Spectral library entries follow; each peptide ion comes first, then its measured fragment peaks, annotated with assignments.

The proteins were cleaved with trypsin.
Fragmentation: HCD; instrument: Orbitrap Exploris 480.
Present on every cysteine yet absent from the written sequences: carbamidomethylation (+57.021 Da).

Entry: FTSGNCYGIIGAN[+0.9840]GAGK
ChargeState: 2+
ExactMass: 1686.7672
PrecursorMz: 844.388
m/z | rel. int. | annotation
--- | --- | ---
110.071 | 0.03 | 
114.945 | 0.05 | 
120.080 | 0.18 | imm(F)
129.102 | 0.14 | y1-H2O
130.086 | 0.03 | y1-NH3
136.075 | 0.05 | imm(Y)
147.112 | 0.07 | y1
175.119 | 0.08 | 
176.107 | 0.10 | 
185.164 | 0.15 | 
186.123 | 0.03 | y2-H2O
204.134 | 0.11 | y2
213.159 | 0.16 | 
214.117 | 0.03 | 
221.128 | 0.16 | a2
231.112 | 0.08 | b2-H2O
243.108 | 0.06 | 
249.095 | 0.06 | 
249.125 | 0.09 | b2
259.105 | 0.05 | int SGN
267.108 | 0.14 | 
271.140 | 0.05 | 
275.171 | 0.06 | y3
284.195 | 0.03 | int GII
314.182 | 0.07 | y4-H2O
318.144 | 0.07 | b3-H2O
332.193 | 0.18 | y4
342.176 | 0.17 | 
360.197 | 0.03 | 
380.193 | 0.10 | 
396.222 | 0.06 | 
410.242 | 0.04 | 
413.253 | 0.04 | 
419.135 | 0.04 | int SGNC
424.218 | 0.06 | 
438.232 | 0.10 | 
441.244 | 0.13 | 
447.220 | 0.34 | y5
455.260 | 0.10 | 
456.257 | 0.03 | 
490.192 | 0.04 | b5-NH3
498.216 | 0.03 | 
507.219 | 0.07 | b5
509.309 | 0.10 | 
517.747 | 0.05 | 
518.254 | 0.12 | y6
526.334 | 0.05 | 
537.301 | 0.12 | 
540.317 | 0.04 | 
554.329 | 0.20 | 
572.282 | 0.04 | 
575.278 | 0.58 | y7
608.374 | 0.04 | 
636.374 | 0.06 | 
650.223 | 0.03 | b6-NH3
653.401 | 0.06 | 
667.247 | 0.04 | b6
670.341 | 0.04 | 
677.318 | 0.05 | 
688.362 | 0.45 | y8
698.333 | 0.05 | 
735.283 | 0.03 | 
752.301 | 0.03 | 
758.878 | 0.06 | 
767.390 | 0.04 | 
780.411 | 0.03 | 
790.389 | 0.04 | 
801.444 | 0.10 | y9
826.426 | 0.10 | 
826.904 | 0.04 | 
827.414 | 0.05 | 
834.938 | 0.06 | 
835.423 | 0.11 | 
835.909 | 0.10 | 
836.387 | 0.03 | 
858.466 | 0.43 | y10
970.494 | 0.39 | 
972.517 | 0.06 | 
1000.420 | 0.04 | b9
1021.532 | 0.26 | y11
1034.492 | 1.00 | 
1069.566 | 0.13 | 
1095.512 | 0.03 | 
1100.597 | 0.04 | 
1133.561 | 0.30 | 
1181.566 | 0.13 | y12
1208.611 | 0.06 | 
1229.647 | 0.06 | 
1232.630 | 0.06 | 
1295.604 | 0.06 | y13
1304.569 | 0.04 | 
1307.693 | 0.06 | 
1308.671 | 0.05 | 
1352.620 | 0.08 | y14
1403.695 | 0.04 | 
1410.724 | 0.04 | 
1420.779 | 0.04 | 
1421.762 | 0.05 | 
1439.660 | 0.13 | y15
1474.722 | 0.09 | 
Probability: 0.99

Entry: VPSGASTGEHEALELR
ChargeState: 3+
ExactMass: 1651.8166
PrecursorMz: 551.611
m/z | rel. int. | annotation
--- | --- | ---
101.071 | 0.07 | int GA-CO
102.055 | 0.08 | imm(E)
110.071 | 0.16 | imm(H)
115.086 | 0.04 | 
116.069 | 0.03 | 
120.080 | 0.27 | 
128.080 | 0.03 | 
129.066 | 0.09 | int GA
129.102 | 0.12 | 
130.086 | 0.05 | 
143.081 | 0.05 | 
145.060 | 0.05 | int SG
146.092 | 0.08 | 
147.112 | 0.14 | 
157.097 | 0.19 | int PS-CO
169.095 | 0.03 | 
169.133 | 0.20 | a2
171.076 | 0.03 | 
175.119 | 0.14 | y1
185.091 | 0.16 | int PS
195.075 | 0.02 | 
197.128 | 0.13 | b2
205.095 | 0.02 | 
212.103 | 0.05 | 
214.116 | 0.02 | 
216.097 | 0.05 | int SGA
224.101 | 0.03 | int PSG-H2O
239.113 | 0.07 | 
240.097 | 0.20 | 
242.113 | 0.05 | int PSG
246.180 | 0.06 | 
257.124 | 0.08 | 
268.167 | 0.03 | 
284.157 | 0.02 | b3
285.153 | 0.04 | 
288.202 | 0.28 | y2
313.151 | 0.06 | int PSGA
370.136 | 0.02 | 
384.684 | 0.02 | 
386.170 | 0.03 | 
387.164 | 0.08 | 
412.678 | 0.06 | 
414.270 | 0.27 | 
417.246 | 0.06 | y3
423.738 | 0.07 | 
434.237 | 0.14 | y7²⁺
444.186 | 0.11 | 
477.200 | 0.07 | 
478.759 | 0.03 | 
512.585 | 0.06 | 
512.721 | 0.03 | 
513.238 | 0.02 | 
515.259 | 0.03 | 
518.589 | 0.79 | y15³⁺
525.304 | 0.08 | 
527.268 | 0.06 | y9²⁺
530.328 | 0.09 | y4
534.283 | 0.04 | 
534.775 | 0.03 | 
542.270 | 0.02 | 
542.791 | 0.49 | 
543.300 | 0.38 | 
543.788 | 0.03 | 
553.285 | 0.03 | 
569.267 | 0.02 | 
577.792 | 0.10 | y10²⁺
601.368 | 0.22 | y5
603.294 | 0.03 | 
621.308 | 0.26 | y11²⁺
633.781 | 0.03 | 
642.381 | 0.07 | 
656.827 | 0.11 | y12²⁺
671.314 | 0.09 | 
676.332 | 0.04 | y13-H2O²⁺
685.337 | 0.43 | y13²⁺
687.291 | 0.04 | 
699.404 | 0.31 | 
710.843 | 0.03 | 
719.847 | 0.15 | y14-H2O²⁺
724.841 | 0.03 | 
727.299 | 0.04 | 
728.853 | 1.00 | y14²⁺
728.979 | 0.02 | 
730.405 | 0.25 | y6
733.844 | 0.08 | 
768.378 | 0.04 | y15-H2O²⁺
777.380 | 0.27 | y15²⁺
839.406 | 0.09 | 
846.469 | 0.32 | 
856.339 | 0.03 | 
867.466 | 0.17 | y7
938.469 | 0.04 | 
954.431 | 0.02 | 
996.515 | 0.04 | y8
1053.532 | 0.18 | y9
1154.578 | 0.07 | y10
1155.567 | 0.04 | 
1169.495 | 0.05 | 
1170.523 | 0.03 | 
1241.616 | 0.06 | y11
Probability: 0.99